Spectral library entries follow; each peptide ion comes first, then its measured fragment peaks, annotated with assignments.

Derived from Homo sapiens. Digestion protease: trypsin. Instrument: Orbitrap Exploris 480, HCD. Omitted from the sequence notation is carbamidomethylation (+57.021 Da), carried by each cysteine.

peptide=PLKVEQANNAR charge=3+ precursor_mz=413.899
129.066 48
129.102 753
130.087 119
131.118 96
133.043 44
136.076 132
141.066 52
147.113 150
155.081 94
169.133 60
175.119 120 y1
183.149 93 a2
197.108 35
197.129 125
215.140 84
225.124 85
226.364 999
238.665 52
242.151 70
242.187 55
243.136 45
246.156 54 y2
258.093 46
275.172 48 b5-H2O(2+)
328.166 43
360.199 78 y3
361.213 57
373.153 43
404.196 93
408.223 91 prec-NH3(3+)
412.234 74
434.693 36
444.221 44
444.715 40
450.269 39
474.243 235 y4
489.237 96
500.252 67
500.760 45
501.250 226
503.250 65
504.279 102
506.766 46 y9-NH3(2+)
515.274 50 y9(2+)
545.278 160 y5
549.350 40
555.765 86
556.274 43
556.779 70
560.277 72
563.312 43
571.819 63 y10(2+)
577.299 71
628.306 40
656.315 53 y6-NH3
664.313 62
673.332 54 y6
757.351 123
758.338 184
759.335 198
761.328 45
868.399 37
886.404 68
901.446 103 y8
How sure: 0.99